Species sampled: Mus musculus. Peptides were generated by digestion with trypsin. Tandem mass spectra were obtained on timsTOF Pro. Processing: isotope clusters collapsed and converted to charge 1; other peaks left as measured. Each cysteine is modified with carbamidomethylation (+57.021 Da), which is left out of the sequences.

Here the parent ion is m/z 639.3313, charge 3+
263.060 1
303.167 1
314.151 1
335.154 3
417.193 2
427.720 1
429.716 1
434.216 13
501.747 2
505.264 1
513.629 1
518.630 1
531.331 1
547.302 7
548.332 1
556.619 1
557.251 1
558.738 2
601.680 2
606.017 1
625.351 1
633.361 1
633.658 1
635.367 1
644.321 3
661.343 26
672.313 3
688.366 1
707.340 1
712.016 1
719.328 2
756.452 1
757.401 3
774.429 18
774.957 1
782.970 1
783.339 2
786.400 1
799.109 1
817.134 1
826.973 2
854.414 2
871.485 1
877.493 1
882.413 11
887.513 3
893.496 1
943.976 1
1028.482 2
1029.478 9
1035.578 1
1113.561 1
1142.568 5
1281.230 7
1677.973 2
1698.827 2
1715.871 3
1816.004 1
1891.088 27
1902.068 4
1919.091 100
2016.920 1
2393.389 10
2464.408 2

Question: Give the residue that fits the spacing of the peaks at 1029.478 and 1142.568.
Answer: The peaks are 113.090 apart, matching leucine or isoleucine (L/I) with residue mass 113.084.

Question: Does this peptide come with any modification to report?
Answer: No modification to report.

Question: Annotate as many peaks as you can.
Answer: 335.154 = y2, 434.216 = y3, 547.302 = y4, 661.343 = y5, 774.429 = y6, 887.513 = y7, 1715.871 = y14, 783.339 = b7, 882.413 = b8, 1029.478 = b9, 1142.568 = b10, 417.193 = y3-NH3, 644.321 = y5-NH3, 757.401 = y6-NH3, 1698.827 = y14-NH3, 854.414 = a8, 633.658 = precursor-NH3+++

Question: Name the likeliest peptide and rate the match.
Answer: SILCHDGVFILNLVCR 99%

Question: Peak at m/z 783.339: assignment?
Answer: The ion at m/z 783.339 is b7, corresponding to the first 7 residues (SILCHDG), charge 1+.

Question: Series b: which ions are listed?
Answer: b7, b8, b9 and b10.

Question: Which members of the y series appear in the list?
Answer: y2, y3, y4, y5, y6, y7 and y14.